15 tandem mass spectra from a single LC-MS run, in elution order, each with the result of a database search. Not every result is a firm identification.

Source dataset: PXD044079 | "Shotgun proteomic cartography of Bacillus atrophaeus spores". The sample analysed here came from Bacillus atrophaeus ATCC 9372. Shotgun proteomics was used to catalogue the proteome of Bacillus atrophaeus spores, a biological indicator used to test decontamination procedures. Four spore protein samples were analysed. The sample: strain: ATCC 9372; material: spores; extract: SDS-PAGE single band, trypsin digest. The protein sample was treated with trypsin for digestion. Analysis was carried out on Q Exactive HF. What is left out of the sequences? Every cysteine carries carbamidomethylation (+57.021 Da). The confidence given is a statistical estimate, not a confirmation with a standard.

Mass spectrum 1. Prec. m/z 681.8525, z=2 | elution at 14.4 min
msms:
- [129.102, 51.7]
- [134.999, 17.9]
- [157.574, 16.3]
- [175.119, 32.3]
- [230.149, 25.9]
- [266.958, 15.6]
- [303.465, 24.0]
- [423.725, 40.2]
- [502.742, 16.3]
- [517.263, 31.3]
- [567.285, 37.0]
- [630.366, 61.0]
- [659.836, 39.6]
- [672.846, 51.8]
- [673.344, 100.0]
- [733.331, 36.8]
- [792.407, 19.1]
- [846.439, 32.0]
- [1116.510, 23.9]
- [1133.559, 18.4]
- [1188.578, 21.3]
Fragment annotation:
* 175.12 = y1
* 630.37 = y5
* 846.44 = y7
* 423.73 = y7^2
* 1133.56 = y10
* 567.29 = y10^2
* 230.15 = b2
* 517.26 = b5
* 733.33 = b7
* 1188.58 = b11
* 1116.51 = y10-17
* 672.85 = parent-18^2
* 673.34 = parent-17^2
Proposed sequence: TKTADTDEGLRR
Estimated confidence: fairly confident
Other contenders: -

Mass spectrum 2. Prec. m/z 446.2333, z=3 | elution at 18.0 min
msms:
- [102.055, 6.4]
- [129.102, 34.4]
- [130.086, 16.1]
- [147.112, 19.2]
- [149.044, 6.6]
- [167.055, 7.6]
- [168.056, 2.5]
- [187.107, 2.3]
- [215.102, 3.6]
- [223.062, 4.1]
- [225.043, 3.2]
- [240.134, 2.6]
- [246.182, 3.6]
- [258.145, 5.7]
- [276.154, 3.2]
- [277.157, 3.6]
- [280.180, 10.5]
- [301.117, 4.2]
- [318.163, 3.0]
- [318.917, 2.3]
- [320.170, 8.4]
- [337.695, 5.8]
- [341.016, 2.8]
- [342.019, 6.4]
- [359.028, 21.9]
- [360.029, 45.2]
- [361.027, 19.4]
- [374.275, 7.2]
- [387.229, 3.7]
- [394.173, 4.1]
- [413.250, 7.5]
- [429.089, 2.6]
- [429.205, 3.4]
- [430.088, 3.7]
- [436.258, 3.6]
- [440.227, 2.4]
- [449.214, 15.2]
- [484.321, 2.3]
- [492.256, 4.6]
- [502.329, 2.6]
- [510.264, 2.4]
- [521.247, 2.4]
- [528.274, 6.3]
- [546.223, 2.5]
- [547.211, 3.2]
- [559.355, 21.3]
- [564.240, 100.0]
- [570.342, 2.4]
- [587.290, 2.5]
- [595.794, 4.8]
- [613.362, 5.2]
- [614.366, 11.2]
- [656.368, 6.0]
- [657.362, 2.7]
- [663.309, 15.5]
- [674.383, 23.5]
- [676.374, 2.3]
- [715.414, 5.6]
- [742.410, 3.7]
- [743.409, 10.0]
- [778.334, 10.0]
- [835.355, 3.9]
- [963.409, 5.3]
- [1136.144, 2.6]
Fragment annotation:
* 147.11 = y1
* 246.18 = y2
* 374.28 = y3
* 502.33 = y4
* 559.36 = y5
* 280.18 = y5^2
* 674.38 = y6
* 337.70 = y6^2
* 387.23 = y7^2
* 320.17 = b2
* 449.21 = b3
* 564.24 = b4
* 663.31 = b5
* 778.33 = b6
* 835.36 = b7
* 963.41 = b8
* 595.79 = b10^2
* 129.10 = y1-18
* 130.09 = y1-17
* 484.32 = y4-18
* 656.37 = y6-18
* 657.36 = y6-17
* 547.21 = b4-17
* 440.23 = parent-18^3
* 187.11 = internal DV-28
* 215.10 = internal DV
* 413.25 = internal GQKV
* 429.21 = internal DGQK
* 102.06 = E immonium
Proposed sequence: RYEDVDGQKVK
Estimated confidence: confident
Other contenders: -

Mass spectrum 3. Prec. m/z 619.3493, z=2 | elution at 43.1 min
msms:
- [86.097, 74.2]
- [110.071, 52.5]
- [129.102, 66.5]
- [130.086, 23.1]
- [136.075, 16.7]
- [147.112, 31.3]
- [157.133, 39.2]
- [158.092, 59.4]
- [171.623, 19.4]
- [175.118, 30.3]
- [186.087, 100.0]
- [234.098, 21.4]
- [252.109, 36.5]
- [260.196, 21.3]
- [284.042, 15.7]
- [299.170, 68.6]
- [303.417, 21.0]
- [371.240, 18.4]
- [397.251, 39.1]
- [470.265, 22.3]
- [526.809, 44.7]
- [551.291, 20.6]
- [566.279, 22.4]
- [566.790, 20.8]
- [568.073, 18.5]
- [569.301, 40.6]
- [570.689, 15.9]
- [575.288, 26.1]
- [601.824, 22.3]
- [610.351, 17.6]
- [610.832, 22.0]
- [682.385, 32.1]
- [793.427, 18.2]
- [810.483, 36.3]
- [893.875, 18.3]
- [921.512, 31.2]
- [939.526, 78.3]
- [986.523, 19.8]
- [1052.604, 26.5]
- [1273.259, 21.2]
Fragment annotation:
* 147.11 = y1
* 260.20 = y2
* 397.25 = y3
* 569.30 = y5
* 682.39 = y6
* 810.48 = y7
* 939.53 = y8
* 470.27 = y8^2
* 1052.60 = y9
* 526.81 = y9^2
* 186.09 = b2
* 299.17 = b3
* 129.10 = y1-18
* 130.09 = y1-17
* 551.29 = y5-18
* 921.51 = y8-18
* 158.09 = a2
* 610.35 = parent-18^2
* 610.83 = parent-17^2
* 86.10 = L/I immonium
* 110.07 = H immonium
Proposed sequence: NAIEKIGDHLK
Estimated confidence: confident
Other contenders: -

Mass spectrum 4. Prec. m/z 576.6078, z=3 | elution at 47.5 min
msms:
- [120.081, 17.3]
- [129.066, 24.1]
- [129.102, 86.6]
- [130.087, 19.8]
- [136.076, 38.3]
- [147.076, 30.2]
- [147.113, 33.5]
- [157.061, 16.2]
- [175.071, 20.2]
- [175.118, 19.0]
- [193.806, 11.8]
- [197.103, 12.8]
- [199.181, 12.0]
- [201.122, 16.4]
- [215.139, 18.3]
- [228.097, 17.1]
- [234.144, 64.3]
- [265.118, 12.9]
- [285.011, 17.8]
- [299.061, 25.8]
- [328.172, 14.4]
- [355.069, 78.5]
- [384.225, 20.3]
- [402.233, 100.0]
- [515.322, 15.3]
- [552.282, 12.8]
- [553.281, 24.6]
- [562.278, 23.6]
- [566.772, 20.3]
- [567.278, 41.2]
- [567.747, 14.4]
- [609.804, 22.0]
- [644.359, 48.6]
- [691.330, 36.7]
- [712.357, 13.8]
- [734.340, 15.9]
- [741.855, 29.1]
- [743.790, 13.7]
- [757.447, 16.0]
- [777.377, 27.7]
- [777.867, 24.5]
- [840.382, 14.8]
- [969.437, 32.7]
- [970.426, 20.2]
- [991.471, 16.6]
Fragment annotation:
* 147.11 = y1
* 234.14 = y2
* 609.80 = y10^2
* 691.33 = y11^2
* 741.86 = y12^2
* 777.38 = y13^2
* 175.07 = b2
* 129.10 = y1-18
* 130.09 = y1-17
* 157.06 = b2-18
* 228.10 = b3-18
* 147.08 = a2
* 136.08 = Y immonium
Proposed sequence: SSATYEVLDREQDSK
Estimated confidence: fairly confident
Other contenders: -
Likely co-fragmented peptide: GRNPQTGEEIEIPASK/3 at m/z 575.96, with b3 328.17, y4 402.23, b5 553.28, y6 644.36, y7 757.45, b9 969.44

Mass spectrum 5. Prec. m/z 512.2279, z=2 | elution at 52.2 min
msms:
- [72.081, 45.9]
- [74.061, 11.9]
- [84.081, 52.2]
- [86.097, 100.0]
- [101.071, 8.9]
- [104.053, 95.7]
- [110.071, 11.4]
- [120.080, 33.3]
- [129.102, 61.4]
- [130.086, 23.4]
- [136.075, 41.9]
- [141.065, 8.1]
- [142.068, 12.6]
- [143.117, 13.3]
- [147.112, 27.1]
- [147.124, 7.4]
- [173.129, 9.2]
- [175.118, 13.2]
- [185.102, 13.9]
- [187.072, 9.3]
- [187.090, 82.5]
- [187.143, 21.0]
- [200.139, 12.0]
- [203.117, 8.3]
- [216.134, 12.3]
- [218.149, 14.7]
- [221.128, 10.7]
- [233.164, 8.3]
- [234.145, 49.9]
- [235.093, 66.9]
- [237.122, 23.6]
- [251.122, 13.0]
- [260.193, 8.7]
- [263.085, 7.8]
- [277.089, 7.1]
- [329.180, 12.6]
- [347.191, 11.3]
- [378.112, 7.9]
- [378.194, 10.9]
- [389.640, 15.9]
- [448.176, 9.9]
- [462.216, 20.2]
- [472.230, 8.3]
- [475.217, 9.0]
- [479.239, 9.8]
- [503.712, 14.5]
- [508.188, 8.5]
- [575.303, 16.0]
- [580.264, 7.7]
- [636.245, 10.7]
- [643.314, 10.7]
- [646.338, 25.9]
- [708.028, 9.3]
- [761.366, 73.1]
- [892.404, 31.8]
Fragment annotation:
* 147.11 = y1
* 218.15 = y2
* 347.19 = y3
* 462.22 = y4
* 575.30 = y5
* 646.34 = y6
* 761.37 = y7
* 892.40 = y8
* 263.09 = b2
* 378.11 = b3
* 129.10 = y1-18
* 130.09 = y1-17
* 200.14 = y2-18
* 329.18 = y3-18
* 235.09 = a2
* 503.71 = parent-17^2
* 187.07 = internal DA
* 84.08 = K-17 immonium
* 86.10 = L/I immonium
* 104.05 = M immonium
Proposed sequence: MMDAIDEAK
Estimated confidence: confident
Other contenders: -

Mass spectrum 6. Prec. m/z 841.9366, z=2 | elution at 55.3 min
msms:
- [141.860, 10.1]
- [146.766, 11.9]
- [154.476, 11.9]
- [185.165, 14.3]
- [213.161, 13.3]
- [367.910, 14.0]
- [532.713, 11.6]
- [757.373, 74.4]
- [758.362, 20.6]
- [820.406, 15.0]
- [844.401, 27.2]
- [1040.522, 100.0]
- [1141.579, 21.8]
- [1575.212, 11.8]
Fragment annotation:
* 757.37 = y7
* 844.40 = y8
* 1040.52 = y10
* 1141.58 = y11
* 213.16 = b2
* 185.17 = a2
Proposed sequence: VLNTNTPVSPPASEEK
Estimated confidence: fairly confident
Other contenders: -

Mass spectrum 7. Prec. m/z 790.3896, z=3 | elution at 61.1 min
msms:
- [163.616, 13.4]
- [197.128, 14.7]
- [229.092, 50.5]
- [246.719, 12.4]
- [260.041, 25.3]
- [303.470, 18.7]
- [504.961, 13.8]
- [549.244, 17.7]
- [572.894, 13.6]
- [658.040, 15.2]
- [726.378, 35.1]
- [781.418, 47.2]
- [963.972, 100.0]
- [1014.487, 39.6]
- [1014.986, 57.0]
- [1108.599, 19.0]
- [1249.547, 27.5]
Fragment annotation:
* 963.97 = y18^2
* 1014.49 = y19^2
* 229.09 = b3
* 1014.99 = y19^2 iso1
Proposed sequence: NGGITPVASVSHGMSDEEKNAIR
Estimated confidence: tentative
Other contenders: -

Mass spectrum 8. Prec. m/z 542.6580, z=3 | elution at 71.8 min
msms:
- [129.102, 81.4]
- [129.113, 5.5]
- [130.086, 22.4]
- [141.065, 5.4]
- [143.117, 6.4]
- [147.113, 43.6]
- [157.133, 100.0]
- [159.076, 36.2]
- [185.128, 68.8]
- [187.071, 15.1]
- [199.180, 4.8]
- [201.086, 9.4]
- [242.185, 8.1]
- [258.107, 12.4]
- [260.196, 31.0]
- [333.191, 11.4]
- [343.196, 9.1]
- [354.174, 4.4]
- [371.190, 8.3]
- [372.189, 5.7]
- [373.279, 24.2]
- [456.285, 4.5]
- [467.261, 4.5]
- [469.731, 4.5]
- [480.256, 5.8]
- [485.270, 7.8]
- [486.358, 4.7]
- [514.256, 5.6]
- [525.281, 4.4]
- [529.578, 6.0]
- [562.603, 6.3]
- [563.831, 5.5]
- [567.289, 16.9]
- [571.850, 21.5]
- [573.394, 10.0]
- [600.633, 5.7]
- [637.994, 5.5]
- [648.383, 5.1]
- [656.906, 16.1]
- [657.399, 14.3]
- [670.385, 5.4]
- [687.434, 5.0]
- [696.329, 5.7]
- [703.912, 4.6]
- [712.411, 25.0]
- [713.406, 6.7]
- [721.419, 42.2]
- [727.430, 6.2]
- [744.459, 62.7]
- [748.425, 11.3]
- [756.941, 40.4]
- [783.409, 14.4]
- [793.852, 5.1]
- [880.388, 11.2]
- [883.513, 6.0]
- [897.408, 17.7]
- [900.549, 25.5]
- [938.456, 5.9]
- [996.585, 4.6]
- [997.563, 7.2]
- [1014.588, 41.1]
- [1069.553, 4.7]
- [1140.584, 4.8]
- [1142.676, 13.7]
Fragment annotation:
* 147.11 = y1
* 260.20 = y2
* 373.28 = y3
* 486.36 = y4
* 573.39 = y5
* 687.43 = y6
* 744.46 = y7
* 900.55 = y9
* 1014.59 = y10
* 1142.68 = y11
* 571.85 = y11^2
* 656.91 = y13^2
* 721.42 = y14^2
* 756.94 = y15^2
* 185.13 = b2
* 371.19 = b4
* 1140.58 = b12
* 129.10 = y1-18
* 130.09 = y1-17
* 242.19 = y2-18
* 727.43 = y7-17
* 883.51 = y9-17
* 996.59 = y10-18
* 997.56 = y10-17
* 648.38 = y13-17^2
* 712.41 = y14-18^2
* 748.43 = y15-17^2
* 157.13 = a2
* 343.20 = a4
* 159.08 = internal EG-28
* 187.07 = internal EG
* 201.09 = internal AE
* 258.11 = internal AEG
* 372.19 = internal GNSI
Proposed sequence: LAEGIKNGVGNSILIK
Estimated confidence: confident
Other contenders: -

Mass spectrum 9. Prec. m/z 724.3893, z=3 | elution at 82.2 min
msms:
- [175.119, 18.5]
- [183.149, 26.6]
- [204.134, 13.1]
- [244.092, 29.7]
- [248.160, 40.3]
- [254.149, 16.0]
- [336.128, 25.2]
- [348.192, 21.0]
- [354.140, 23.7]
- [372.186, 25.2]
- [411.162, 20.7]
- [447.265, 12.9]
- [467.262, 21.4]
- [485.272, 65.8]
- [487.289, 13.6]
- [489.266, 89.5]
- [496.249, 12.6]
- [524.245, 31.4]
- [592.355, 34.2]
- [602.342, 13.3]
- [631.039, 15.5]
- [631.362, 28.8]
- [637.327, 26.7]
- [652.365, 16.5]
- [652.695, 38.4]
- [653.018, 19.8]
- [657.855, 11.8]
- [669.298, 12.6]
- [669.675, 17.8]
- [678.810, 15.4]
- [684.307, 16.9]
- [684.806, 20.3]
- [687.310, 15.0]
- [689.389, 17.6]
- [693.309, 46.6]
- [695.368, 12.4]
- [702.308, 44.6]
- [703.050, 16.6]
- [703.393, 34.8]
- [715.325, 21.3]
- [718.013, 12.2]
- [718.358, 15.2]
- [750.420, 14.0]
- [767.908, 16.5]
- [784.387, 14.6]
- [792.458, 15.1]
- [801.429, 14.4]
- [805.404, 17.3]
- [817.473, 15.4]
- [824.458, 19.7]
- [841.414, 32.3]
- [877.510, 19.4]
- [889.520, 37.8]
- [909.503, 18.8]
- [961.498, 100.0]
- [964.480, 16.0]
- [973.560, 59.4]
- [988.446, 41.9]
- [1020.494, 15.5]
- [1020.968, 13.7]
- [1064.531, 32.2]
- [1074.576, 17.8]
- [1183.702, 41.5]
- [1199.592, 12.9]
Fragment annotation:
* 248.16 = y2
* 689.39 = y6
* 817.47 = y7
* 973.56 = y9
* 487.29 = y9^2
* 1183.70 = y11
* 592.36 = y11^2
* 767.91 = y14^2
* 824.46 = y15^2
* 909.50 = y17^2
* 652.37 = y18^3
* 354.14 = b3
* 411.16 = b4
* 524.25 = b5
* 637.33 = b6
* 784.39 = b7
* 841.41 = b8
* 988.45 = b9
* 792.46 = y15-64^2
* 877.51 = y17-64^2
* 336.13 = b3-18
* 496.25 = a5
* 703.05 = parent-64^3
* 652.70 = y18^3 iso1
Proposed sequence: SEHGLLFGM[+15.9949]PIGVKDNIVTK
Estimated confidence: confident
Other contenders: -

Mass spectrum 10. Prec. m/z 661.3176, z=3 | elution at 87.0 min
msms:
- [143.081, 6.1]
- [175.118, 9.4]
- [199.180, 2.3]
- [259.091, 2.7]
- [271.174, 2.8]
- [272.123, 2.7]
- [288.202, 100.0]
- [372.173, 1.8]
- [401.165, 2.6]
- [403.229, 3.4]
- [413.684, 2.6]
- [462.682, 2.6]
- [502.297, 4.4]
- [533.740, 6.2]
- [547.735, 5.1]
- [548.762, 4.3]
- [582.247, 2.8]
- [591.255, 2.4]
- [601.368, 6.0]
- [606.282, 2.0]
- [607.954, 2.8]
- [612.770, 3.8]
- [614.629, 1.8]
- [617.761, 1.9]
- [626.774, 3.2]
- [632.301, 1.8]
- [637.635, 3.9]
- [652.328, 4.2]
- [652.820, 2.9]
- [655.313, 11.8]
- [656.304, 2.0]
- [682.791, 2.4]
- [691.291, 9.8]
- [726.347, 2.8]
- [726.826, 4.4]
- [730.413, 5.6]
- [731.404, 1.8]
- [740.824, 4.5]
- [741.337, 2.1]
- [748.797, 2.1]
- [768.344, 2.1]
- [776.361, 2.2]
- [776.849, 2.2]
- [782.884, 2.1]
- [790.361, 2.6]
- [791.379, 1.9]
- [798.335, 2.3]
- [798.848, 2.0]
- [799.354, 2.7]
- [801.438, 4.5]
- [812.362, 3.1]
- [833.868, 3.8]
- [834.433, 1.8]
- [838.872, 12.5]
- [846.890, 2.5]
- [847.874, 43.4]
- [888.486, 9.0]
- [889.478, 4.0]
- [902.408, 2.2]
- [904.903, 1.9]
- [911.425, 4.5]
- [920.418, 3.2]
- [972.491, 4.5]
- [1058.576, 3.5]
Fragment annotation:
* 175.12 = y1
* 288.20 = y2
* 271.17 = y2-17
* 655.31 = parent-18^3
Proposed sequence: FLDTCQSIQTANEWLR
Estimated confidence: tentative
Other contenders: -

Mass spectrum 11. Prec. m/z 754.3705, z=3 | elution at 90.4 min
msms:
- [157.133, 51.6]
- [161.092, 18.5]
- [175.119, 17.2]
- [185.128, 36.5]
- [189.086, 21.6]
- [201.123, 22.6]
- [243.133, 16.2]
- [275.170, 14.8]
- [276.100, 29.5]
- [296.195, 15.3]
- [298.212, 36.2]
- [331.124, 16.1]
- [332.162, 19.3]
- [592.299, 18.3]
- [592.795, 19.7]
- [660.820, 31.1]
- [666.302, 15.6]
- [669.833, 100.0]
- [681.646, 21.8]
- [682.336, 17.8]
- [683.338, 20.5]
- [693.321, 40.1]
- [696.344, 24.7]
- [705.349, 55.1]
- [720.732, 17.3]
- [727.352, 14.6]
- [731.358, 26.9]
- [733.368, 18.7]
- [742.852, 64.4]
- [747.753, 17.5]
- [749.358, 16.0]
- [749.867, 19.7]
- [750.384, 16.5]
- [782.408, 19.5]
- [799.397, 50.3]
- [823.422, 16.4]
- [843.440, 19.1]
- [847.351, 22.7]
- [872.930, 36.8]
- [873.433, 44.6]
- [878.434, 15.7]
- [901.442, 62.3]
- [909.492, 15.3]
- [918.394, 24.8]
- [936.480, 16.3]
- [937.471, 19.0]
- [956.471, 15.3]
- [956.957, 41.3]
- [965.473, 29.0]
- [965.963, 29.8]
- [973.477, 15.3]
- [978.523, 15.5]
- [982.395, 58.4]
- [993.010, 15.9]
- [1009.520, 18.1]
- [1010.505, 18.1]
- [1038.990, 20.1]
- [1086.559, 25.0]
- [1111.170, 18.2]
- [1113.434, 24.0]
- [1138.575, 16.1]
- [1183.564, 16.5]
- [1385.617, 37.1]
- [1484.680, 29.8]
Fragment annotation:
* 275.17 = y3
* 1183.56 = y10
* 592.30 = y10^2
* 1385.62 = y12
* 693.32 = y12^2
* 1484.68 = y13
* 742.85 = y13^2
* 799.40 = y14^2
* 872.93 = y15^2
* 901.44 = y16^2
* 965.47 = y17^2
* 1038.99 = y18^2
* 185.13 = b2
* 332.16 = b3
* 201.12 = y2-17
* 956.47 = y17-18^2
* 956.96 = y17-17^2
* 157.13 = a2
* 592.80 = y10^2 iso1
* 873.43 = y15^2 iso1
Proposed sequence: ALM[+15.9949]QGFIVSDYSERFPEGAK
Estimated confidence: fairly confident
Other contenders: -

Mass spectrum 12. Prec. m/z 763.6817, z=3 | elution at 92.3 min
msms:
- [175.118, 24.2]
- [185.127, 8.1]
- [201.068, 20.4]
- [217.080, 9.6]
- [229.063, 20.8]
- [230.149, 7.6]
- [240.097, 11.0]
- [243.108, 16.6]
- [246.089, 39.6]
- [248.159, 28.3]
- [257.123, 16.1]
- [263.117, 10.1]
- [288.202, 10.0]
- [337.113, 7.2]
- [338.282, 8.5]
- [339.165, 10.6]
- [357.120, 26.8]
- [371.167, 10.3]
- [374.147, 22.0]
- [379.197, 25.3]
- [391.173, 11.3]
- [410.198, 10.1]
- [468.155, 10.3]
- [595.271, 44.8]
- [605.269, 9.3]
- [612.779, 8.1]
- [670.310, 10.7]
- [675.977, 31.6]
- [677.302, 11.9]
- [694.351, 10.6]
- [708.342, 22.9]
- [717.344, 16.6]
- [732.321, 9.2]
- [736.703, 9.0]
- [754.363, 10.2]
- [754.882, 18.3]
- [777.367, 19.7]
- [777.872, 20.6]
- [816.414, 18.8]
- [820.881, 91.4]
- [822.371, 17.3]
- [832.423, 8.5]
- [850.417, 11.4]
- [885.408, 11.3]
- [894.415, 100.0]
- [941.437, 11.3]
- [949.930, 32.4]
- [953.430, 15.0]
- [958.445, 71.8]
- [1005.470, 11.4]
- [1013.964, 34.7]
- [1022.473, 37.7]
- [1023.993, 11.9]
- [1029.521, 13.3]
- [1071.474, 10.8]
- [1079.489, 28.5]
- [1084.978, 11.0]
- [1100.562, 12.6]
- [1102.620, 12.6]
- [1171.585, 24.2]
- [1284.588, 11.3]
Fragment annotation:
* 248.16 = y2
* 379.20 = y3
* 595.27 = y5
* 708.34 = y6
* 953.43 = y8
* 612.78 = y10^2
* 677.30 = y11^2
* 777.37 = y13^2
* 820.88 = y14^2
* 894.42 = y15^2
* 958.45 = y16^2
* 1022.47 = y17^2
* 1079.49 = y18^2
* 246.09 = b2
* 374.15 = b3
* 230.15 = y2-18
* 822.37 = y7-17
* 885.41 = y15-18^2
* 949.93 = y16-17^2
* 1013.96 = y17-17^2
* 229.06 = b2-17
* 357.12 = b3-17
* 217.08 = internal SE
* 243.11 = internal NQ
* 257.12 = internal QQ
* 371.17 = internal NQQ
* 777.87 = y13^2 iso1
Proposed sequence: MNQQFSSLERDNMLSEMTK
Estimated confidence: confident
Other contenders: -

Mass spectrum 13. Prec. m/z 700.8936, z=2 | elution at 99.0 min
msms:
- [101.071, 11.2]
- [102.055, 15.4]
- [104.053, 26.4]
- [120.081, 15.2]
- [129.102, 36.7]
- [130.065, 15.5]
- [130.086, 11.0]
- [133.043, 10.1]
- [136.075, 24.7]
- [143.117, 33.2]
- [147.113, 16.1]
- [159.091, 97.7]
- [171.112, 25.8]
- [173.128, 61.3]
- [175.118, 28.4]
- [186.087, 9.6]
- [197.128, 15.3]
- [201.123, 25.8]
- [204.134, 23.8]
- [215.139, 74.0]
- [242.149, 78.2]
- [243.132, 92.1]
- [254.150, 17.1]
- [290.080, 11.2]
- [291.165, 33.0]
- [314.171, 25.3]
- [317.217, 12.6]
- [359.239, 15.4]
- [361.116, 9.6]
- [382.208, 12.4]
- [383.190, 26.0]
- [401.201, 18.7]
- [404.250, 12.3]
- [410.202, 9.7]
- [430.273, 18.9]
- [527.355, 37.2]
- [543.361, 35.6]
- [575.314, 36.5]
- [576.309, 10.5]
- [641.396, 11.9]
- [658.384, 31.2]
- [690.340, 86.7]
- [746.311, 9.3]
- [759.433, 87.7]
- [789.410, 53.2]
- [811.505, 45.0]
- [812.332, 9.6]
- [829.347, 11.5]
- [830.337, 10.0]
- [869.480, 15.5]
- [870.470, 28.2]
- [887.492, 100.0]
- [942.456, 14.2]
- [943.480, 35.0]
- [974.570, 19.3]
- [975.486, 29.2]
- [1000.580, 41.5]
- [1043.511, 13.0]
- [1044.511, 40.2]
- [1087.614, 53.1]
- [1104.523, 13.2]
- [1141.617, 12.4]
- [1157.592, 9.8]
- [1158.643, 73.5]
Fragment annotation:
* 175.12 = y1
* 359.24 = y3
* 430.27 = y4
* 543.36 = y5
* 658.38 = y6
* 759.43 = y7
* 887.49 = y8
* 1000.58 = y9
* 1087.61 = y10
* 1158.64 = y11
* 243.13 = b2
* 314.17 = b3
* 401.20 = b4
* 869.48 = y8-18
* 870.47 = y8-17
* 1141.62 = y11-17
* 383.19 = b4-18
* 215.14 = a2
* 173.13 = internal SL-28
* 201.12 = internal SL
* 242.15 = internal LQ
* 101.07 = Q immonium
* 102.06 = E immonium
Proposed sequence: IEASLQTDLAALR
Estimated confidence: confident
Other contenders: -

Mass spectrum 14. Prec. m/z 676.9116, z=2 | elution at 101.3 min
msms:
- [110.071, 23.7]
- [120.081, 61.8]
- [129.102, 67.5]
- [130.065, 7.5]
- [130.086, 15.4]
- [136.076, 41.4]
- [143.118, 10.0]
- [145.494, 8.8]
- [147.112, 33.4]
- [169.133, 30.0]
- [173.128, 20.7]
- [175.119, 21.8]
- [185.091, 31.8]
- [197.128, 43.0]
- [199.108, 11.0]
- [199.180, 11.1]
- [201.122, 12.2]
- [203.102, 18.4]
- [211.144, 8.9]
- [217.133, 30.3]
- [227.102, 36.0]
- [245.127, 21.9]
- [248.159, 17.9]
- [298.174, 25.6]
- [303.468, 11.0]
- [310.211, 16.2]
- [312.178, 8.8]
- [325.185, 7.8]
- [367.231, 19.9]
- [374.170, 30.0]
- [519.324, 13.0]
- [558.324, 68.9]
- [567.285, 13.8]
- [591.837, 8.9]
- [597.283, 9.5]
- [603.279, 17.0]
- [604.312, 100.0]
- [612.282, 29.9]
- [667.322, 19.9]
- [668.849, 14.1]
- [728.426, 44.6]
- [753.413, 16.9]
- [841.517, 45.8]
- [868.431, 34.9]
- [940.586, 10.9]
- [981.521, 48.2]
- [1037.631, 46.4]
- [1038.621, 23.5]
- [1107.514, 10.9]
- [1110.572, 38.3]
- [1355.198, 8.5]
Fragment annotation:
* 147.11 = y1
* 558.32 = y5
* 728.43 = y7
* 841.52 = y8
* 940.59 = y9
* 1037.63 = y10
* 519.32 = y10^2
* 203.10 = b2
* 129.10 = y1-18
* 130.09 = y1-17
* 185.09 = b2-18
* 298.17 = b3-18
* 310.21 = internal LPV
* 325.19 = internal PVQ
* 367.23 = internal PVIG
Proposed sequence: TTLPVIGIPVQSK
Estimated confidence: confident
Other contenders: -

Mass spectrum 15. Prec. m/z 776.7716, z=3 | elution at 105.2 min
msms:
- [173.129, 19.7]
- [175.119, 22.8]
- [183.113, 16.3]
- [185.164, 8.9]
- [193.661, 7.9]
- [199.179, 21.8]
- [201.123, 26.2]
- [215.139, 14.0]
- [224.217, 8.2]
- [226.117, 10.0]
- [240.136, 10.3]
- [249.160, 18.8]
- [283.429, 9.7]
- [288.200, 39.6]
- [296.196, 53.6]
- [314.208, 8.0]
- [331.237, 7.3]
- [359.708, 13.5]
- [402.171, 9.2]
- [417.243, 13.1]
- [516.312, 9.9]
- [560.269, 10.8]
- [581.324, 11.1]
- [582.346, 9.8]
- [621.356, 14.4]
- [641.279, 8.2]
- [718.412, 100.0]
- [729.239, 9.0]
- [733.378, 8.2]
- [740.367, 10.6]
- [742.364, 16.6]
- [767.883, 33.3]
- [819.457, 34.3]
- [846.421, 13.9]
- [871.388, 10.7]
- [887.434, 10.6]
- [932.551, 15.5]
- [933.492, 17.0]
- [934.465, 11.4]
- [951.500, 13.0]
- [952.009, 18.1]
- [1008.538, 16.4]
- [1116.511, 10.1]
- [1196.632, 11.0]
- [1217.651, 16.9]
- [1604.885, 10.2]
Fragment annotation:
* 621.36 = y5
* 718.41 = y6
* 359.71 = y6^2
* 819.46 = y7
* 932.55 = y8
* 1217.65 = y11
* 951.50 = y17^2
* 201.12 = b2
* 314.21 = b3
* 183.11 = b2-18
* 296.20 = b3-18
* 173.13 = a2
* 215.14 = internal TI
* 952.01 = y17^2 iso1
Proposed sequence: VTIIGIQKEEGPMLTPPLTYK
Estimated confidence: fairly confident
Other contenders: -